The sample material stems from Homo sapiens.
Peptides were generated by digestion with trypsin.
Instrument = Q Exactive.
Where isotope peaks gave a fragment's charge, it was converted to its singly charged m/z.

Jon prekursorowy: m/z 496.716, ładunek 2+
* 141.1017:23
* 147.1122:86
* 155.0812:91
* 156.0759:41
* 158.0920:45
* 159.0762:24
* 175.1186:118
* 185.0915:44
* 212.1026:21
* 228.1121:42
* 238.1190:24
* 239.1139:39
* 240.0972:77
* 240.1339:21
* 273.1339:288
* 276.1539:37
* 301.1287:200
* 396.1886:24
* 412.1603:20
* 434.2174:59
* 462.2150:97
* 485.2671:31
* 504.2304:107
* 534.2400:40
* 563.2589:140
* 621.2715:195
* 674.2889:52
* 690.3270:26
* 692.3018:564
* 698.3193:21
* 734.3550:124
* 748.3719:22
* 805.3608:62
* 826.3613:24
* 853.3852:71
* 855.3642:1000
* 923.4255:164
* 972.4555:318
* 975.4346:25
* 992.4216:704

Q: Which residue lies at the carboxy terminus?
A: R = arginine.

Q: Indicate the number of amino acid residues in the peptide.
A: 7 residues long.

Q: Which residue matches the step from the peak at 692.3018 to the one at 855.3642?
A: Spacing 163.0624 -> tyrosine (Y), residue mass 163.0633.

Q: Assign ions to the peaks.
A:
| m/z | ion |
|---|---|
| 158.0920 | y1-17 |
| 175.1186 | y1 |
| 273.1339 | a2 |
| 301.1287 | b2 |
| 412.1603 | b3-18 |
| 434.2174 | y3 |
| 563.2589 | y4 |
| 674.2889 | y5-18 |
| 692.3018 | y5 |
| 855.3642 | y6 |
| 992.4216 | parent |

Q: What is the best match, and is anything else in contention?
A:
- HYEEQMR, 99%

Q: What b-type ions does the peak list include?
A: b2.

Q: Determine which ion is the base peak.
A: The m/z 855.3642 peak is y6, meaning the last 6 residues (YEEQMR), charge 1+.

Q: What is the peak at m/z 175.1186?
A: That's y1 at m/z 175.1186, in other words the last residue (R), charge 1+.